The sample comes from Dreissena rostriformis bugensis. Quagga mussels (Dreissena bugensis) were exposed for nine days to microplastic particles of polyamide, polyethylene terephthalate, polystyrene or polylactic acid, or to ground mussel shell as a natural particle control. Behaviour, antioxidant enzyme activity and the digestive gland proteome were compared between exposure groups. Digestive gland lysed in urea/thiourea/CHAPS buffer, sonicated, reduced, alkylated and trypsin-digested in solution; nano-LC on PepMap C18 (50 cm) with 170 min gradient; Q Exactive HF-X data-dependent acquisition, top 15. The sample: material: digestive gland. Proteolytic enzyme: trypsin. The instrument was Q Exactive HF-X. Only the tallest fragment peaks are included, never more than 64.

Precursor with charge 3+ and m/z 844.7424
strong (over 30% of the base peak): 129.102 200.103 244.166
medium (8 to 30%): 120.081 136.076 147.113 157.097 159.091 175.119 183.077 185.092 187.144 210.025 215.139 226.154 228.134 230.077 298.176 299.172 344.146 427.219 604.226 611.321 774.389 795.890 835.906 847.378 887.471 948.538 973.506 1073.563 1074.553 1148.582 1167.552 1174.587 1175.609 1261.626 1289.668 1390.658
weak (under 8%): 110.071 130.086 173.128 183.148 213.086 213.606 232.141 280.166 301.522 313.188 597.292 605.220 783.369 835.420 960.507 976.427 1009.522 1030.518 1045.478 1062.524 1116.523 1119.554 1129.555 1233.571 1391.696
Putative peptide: AQLEDVWEKTDKLEPEDFN(+0.98)PK
ID confidence: highly likely
Modified residues: deamidation on N19; Chemical formula: C113H170N26O40; Theoretical neutral mass: 2531.2068 Da; Share of listed intensity explained: 40%; Bonds covered: 6 of 20; Protein: EF-hand domain-containing protein (DPMN_012851, A0A9D4N384); Location: 219-239; Measured neutral mass: 2531.205 Da
Fragment assignments: 120.081 (imm(F)) | 129.102 (y1-18) | 130.086 (y1-17) | 147.113 (y1) | 159.091 (imm(W)) | 183.077 (b2-17) | 200.103 (b2) | 226.154 (y2-18) | 244.166 (y2) | 313.188 (b3) | 344.146 (internal EDV) | 604.226 (internal PEDFN(+0.98)) | 847.378 (y7) | 976.427 (y8)